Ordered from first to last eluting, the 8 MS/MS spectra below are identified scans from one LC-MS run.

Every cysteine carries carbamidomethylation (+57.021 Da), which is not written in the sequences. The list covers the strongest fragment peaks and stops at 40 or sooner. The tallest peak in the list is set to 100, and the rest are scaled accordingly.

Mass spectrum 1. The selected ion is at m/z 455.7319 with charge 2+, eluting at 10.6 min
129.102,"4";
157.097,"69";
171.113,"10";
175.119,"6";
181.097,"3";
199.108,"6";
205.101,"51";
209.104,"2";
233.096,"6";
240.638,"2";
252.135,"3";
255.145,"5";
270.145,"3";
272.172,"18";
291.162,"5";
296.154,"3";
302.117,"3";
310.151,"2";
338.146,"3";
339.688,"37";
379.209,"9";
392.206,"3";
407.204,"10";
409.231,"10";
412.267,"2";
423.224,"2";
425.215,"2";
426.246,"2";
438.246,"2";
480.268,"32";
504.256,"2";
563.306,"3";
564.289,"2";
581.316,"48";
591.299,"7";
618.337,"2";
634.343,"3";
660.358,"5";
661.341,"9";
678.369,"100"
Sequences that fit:
1. TMPTAHPR (prob. 99%)
Formula: C38H63N13O11S
Fragment ions:
* 175.119 = y1
* 272.172 = y2
* 409.231 = y3
* 480.268 = y4
* 240.638 = y4(2+)
* 581.316 = y5
* 291.162 = y5(2+)
* 678.369 = y6
* 339.688 = y6(2+)
* 233.096 = b2
* 255.145 = y2-NH3
* 392.206 = y3-NH3
* 563.306 = y5-H2O
* 564.289 = y5-NH3
* 660.358 = y6-H2O
* 661.341 = y6-NH3
* 205.101 = a2
* 171.113 = int. PT-CO
* 181.097 = int. PT-H2O
* 199.108 = int. PT
* 209.104 = int. AH
* 252.135 = int. PTA-H2O
* 270.145 = int. PTA
* 310.151 = int. TAH
* 407.204 = int. PTAH
* 504.256 = int. PTAHP

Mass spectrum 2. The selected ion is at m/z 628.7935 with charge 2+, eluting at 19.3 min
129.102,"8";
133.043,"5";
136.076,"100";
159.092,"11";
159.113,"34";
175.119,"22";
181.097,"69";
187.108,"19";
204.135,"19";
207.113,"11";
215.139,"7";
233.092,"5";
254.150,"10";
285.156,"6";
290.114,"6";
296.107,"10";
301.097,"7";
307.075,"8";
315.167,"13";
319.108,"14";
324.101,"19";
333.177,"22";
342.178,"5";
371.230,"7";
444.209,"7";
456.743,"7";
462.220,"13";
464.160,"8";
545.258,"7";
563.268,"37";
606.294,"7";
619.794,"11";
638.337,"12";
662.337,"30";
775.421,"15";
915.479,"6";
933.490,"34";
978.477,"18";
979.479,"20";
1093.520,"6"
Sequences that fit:
1. YCGTIVTEEGK (prob. 99%)
Formula: C53H85N13O20S
Fragment ions:
* 204.135 = y2
* 333.177 = y3
* 462.220 = y4
* 563.268 = y5
* 662.337 = y6
* 775.421 = y7
* 933.490 = y9
* 1093.520 = y10
* 324.101 = b2
* 129.102 = y1-H2O
* 187.108 = y2-NH3
* 315.167 = y3-H2O
* 444.209 = y4-H2O
* 545.258 = y5-H2O
* 915.479 = y9-H2O
* 464.160 = b4-H2O
* 296.107 = a2
* 619.794 = parent-H2O(2+)
* 215.139 = int. TI
* 301.097 = int. CGT-H2O
* 319.108 = int. CGT
* 371.230 = int. GTIV
* 133.043 = Imm-C(cam)
* 136.076 = Imm-Y

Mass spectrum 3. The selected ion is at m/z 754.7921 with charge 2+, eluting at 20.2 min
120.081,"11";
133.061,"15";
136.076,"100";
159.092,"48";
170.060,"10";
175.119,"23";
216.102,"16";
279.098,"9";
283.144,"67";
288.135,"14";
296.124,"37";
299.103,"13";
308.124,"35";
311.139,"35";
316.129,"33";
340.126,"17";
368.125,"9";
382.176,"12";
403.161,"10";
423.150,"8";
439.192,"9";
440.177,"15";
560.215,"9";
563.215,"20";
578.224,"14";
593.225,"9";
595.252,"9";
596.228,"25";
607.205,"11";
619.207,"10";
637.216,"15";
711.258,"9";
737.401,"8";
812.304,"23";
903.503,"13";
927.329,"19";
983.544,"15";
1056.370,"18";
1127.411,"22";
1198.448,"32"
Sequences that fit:
1. YFAAEDTDCCTR (prob. 99%)
Formula: C61H89N17O24S2
Fragment ions:
* 175.119 = y1
* 596.228 = y4
* 711.258 = y5
* 812.304 = y6
* 927.329 = y7
* 1056.370 = y8
* 1127.411 = y9
* 1198.448 = y10
* 311.139 = b2
* 382.176 = b3
* 283.144 = a2
* 120.081 = Imm-F
* 136.076 = Imm-Y

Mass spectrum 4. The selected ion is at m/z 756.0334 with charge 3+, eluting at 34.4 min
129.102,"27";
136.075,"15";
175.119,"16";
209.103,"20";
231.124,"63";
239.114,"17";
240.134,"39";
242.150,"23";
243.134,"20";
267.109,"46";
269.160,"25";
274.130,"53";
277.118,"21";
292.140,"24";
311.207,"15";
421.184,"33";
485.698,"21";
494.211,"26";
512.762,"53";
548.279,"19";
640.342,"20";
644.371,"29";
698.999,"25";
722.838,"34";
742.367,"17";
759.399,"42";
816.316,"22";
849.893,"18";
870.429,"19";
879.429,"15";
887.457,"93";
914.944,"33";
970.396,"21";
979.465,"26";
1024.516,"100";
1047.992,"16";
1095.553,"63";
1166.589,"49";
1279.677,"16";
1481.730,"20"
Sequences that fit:
1. [Carbamyl]-KHEAFESDLAAHQDRVEQI (prob. 99%)
Formula: C96H148N30O34
Fragment ions:
* 644.371 = y5
* 759.399 = y6
* 887.457 = y7
* 1024.516 = y8
* 512.762 = y8(2+)
* 1095.553 = y9
* 548.279 = y9(2+)
* 1166.589 = y10
* 1279.677 = y11
* 640.342 = y11(2+)
* 1481.730 = y13
* 879.429 = y15(2+)
* 914.944 = y16(2+)
* 979.465 = y17(2+)
* 1047.992 = y18(2+)
* 698.999 = y18(3+)
* 494.211 = b8(2+)
* 242.150 = y2-H2O
* 243.134 = y2-NH3
* 742.367 = y6-NH3
* 870.429 = y7-NH3
* 292.140 = b2-NH3
* 421.184 = b3-NH3
* 970.396 = b8-NH3
* 485.698 = b8-NH3(2+)
* 209.103 = int. AH
* 239.114 = int. HE-CO
* 267.109 = int. HE
* 277.118 = int. FE

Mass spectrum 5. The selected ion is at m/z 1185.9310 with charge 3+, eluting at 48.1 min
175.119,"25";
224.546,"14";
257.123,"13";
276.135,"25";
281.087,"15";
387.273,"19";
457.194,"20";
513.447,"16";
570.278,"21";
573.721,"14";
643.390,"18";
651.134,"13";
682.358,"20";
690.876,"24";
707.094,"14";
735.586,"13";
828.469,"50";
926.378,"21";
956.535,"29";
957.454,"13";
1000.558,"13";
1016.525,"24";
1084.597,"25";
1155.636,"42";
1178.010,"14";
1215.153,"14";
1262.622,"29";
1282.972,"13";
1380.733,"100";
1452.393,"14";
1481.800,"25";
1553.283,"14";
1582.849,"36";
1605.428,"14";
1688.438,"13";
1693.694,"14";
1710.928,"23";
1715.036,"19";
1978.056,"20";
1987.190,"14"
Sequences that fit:
1. SLFQQQAAAAAAATNSANQQTTPQAQQGQQQVLR at M+1 (prob. 90%)
Formula: C147H240N50O53
Fragment ions:
* 175.119 = y1
* 387.273 = y3
* 643.390 = y5
* 828.469 = y7
* 956.535 = y8
* 1084.597 = y9
* 1155.636 = y10
* 1380.733 = y12
* 690.876 = y12(2+)
* 1481.800 = y13
* 1582.849 = y14
* 1710.928 = y15
* 1016.525 = b10
* 682.358 = y12-NH3(2+)
* 276.135 = int. FQ

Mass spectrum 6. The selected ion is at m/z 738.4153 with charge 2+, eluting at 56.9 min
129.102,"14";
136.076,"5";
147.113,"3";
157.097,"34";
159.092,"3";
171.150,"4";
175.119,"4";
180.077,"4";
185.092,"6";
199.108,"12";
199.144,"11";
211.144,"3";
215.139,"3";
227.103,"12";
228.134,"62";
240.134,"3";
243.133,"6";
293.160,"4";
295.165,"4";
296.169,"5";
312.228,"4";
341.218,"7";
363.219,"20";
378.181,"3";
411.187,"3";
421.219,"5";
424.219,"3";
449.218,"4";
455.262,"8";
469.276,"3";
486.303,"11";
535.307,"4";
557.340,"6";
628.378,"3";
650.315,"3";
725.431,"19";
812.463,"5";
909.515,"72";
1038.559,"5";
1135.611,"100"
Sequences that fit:
1. [Carbamyl]-LALPEPSPAAPTLR (prob. 99%)
Formula: C66H110N18O20
Fragment ions:
* 175.119 = y1
* 486.303 = y4
* 557.340 = y5
* 628.378 = y6
* 725.431 = y7
* 363.219 = y7(2+)
* 812.463 = y8
* 909.515 = y9
* 455.262 = y9(2+)
* 1038.559 = y10
* 1135.611 = y11
* 157.097 = b1
* 228.134 = b2
* 341.218 = b3
* 469.276 = y4-NH3
* 129.102 = a1
* 185.092 = int. PS
* 199.108 = int. PT
* 211.144 = int. LP
* 215.139 = int. TL
* 227.103 = int. PE
* 240.134 = int. PAA
* 411.187 = int. PEPS
* 424.219 = int. PSPAA

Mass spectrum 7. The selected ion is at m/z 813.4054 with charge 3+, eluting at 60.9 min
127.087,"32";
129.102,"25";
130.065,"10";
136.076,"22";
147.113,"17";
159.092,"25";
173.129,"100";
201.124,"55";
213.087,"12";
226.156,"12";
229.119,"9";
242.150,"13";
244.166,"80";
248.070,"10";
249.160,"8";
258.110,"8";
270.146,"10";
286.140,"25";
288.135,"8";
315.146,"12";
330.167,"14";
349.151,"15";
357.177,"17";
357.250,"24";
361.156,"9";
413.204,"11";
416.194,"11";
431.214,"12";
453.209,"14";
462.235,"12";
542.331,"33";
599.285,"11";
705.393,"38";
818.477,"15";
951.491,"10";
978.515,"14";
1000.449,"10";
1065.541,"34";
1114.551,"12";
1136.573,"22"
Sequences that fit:
1. TVETWQEGSLK[Carbamyl]ASCLYGQLPK (prob. 99%)
Formula: C107H168N28O35S
Fragment ions:
* 147.113 = y1
* 244.166 = y2
* 357.250 = y3
* 542.331 = y5
* 705.393 = y6
* 818.477 = y7
* 978.515 = y8
* 1065.541 = y9
* 1136.573 = y10
* 201.124 = b2
* 330.167 = b3
* 431.214 = b4
* 129.102 = y1-H2O
* 226.156 = y2-H2O
* 413.204 = b4-H2O
* 599.285 = b5-H2O
* 173.129 = a2
* 229.119 = int. VE
* 242.150 = int. QL
* 248.070 = int. SC
* 258.110 = int. QE
* 288.135 = int. TW
* 315.146 = int. WQ
* 349.151 = int. YGQ
* 361.156 = int. SCL
* 416.194 = int. TWQ
* 462.235 = int. LYGQ
* 136.076 = Imm-Y
* 159.092 = Imm-W

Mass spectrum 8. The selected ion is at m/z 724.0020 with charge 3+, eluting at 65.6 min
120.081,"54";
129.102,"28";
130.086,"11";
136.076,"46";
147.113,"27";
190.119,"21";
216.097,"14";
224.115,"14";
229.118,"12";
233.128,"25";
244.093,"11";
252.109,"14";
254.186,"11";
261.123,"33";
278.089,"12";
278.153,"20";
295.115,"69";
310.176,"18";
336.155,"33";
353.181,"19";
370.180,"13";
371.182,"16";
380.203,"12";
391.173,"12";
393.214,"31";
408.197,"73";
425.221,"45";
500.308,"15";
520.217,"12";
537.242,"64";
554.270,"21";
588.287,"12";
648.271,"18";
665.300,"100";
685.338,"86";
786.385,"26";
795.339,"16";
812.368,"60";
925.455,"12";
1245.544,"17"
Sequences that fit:
1. [Carbamyl]-NHIEQFLDTNETPYFMK (prob. 99%)
Formula: C97H140N24O31S
Fragment ions:
* 147.113 = y1
* 278.153 = y2
* 425.221 = y3
* 588.287 = y4
* 685.338 = y5
* 786.385 = y6
* 1245.544 = y10
* 295.115 = b2
* 408.197 = b3
* 537.242 = b4
* 665.300 = b5
* 812.368 = b6
* 925.455 = b7
* 129.102 = y1-H2O
* 130.086 = y1-NH3
* 261.123 = y2-NH3
* 278.089 = b2-NH3
* 391.173 = b3-NH3
* 520.217 = b4-NH3
* 648.271 = b5-NH3
* 795.339 = b6-NH3
* 380.203 = a3
* 216.097 = int. TN
* 229.118 = int. LD
* 244.093 = int. NE
* 120.081 = Imm-F
* 136.076 = Imm-Y

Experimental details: Sample organism: Homo sapiens. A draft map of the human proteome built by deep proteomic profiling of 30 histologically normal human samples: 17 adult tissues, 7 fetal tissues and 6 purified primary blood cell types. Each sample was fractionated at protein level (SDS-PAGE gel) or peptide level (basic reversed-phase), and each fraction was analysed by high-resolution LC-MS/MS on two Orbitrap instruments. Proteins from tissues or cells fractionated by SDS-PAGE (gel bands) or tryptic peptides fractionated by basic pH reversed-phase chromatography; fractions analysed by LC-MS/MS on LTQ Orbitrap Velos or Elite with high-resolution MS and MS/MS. Recorded for this sample: clinical group: histologically normal; time: adult; material: monocytes; extract: basic reversed-phase peptide fractionation; method: basic reversed-phase fractionation, LTQ Orbitrap Elite; fraction: 27. Fragmentation was done with HCD.